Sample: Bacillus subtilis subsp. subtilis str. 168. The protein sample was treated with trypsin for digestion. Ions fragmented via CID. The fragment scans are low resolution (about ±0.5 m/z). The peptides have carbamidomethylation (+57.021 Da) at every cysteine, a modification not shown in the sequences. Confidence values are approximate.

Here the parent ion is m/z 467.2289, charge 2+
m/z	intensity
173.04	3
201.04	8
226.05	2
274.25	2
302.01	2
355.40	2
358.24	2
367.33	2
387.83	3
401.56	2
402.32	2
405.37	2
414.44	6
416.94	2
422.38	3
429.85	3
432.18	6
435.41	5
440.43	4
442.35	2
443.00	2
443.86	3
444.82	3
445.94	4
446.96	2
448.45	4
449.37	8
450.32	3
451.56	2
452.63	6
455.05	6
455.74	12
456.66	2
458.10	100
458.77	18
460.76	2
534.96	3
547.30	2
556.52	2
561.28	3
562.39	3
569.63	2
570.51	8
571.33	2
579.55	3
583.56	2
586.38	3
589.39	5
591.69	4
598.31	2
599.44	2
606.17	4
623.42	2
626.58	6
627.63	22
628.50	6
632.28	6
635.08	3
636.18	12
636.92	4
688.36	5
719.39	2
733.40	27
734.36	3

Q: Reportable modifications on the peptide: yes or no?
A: No, nothing to report.

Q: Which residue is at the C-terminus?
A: Lysine [K].

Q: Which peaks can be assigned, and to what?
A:
y4: 432.18
y5: 561.28
y6: 632.28
y7: 733.40
b2: 201.04
b3: 302.01
a2: 173.04
precursor-H2O++: 458.10
y7 M+1: 734.36

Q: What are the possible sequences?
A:
1) AETAEGIDK (probable, 95%)

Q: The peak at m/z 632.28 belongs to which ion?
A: m/z 632.28 corresponds to y6, i.e. the last 6 residues (AEGIDK), charge 1+.